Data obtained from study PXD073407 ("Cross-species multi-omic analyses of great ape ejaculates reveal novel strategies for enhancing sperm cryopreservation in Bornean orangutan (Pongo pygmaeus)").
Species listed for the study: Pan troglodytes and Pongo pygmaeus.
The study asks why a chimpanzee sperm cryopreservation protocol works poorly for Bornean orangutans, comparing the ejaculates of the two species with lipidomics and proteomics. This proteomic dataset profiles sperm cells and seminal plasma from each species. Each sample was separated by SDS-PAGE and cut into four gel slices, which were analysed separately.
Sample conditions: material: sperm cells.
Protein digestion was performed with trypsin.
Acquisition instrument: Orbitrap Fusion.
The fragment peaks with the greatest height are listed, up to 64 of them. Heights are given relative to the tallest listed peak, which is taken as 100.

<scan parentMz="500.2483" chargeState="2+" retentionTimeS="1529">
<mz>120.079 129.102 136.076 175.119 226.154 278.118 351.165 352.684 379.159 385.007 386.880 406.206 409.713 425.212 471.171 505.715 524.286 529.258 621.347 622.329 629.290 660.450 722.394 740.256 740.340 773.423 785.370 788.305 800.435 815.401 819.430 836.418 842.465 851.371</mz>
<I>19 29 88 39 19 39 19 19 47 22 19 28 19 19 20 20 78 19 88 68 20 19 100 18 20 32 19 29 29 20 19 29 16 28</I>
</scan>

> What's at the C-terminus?
That is arginine (R).

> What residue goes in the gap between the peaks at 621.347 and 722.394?
Subtraction gives 101.047, which matches the residue mass of threonine (T) (101.048).

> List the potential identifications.
YNTPVSYR
P(correct): 99%
Also possible: none in contention

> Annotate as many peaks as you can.
- y6, 722.394
- imm. Y, 136.076
- y5, 621.347
- y4, 524.286
- b3, 379.159
- y1, 175.119
- b2, 278.118
- y7, 836.418
- a3, 351.165
- y6-H2O²⁺, 352.684
- y7-H2O²⁺, 409.713
- y3, 425.212